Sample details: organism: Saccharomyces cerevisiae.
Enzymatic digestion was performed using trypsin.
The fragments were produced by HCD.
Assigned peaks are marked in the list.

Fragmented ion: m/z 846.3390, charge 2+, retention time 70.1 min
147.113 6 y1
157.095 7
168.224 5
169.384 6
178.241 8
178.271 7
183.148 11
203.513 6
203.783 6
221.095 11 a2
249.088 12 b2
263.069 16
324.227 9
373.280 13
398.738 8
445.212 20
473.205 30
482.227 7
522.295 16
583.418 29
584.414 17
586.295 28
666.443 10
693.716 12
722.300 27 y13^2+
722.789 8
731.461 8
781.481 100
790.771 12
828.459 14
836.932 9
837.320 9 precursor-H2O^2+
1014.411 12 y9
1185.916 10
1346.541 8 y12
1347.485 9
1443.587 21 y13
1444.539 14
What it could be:
- M[+15.9949]TPSNMDDNTSGFMK - fairly high
Formula: C67H106N18O27S3
Cleavages seen: 4 of 14
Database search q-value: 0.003
Measured neutral mass: 1690.663 Da
Residues whose order the peaks leave open: M1-T2, S4-M6, D7-M14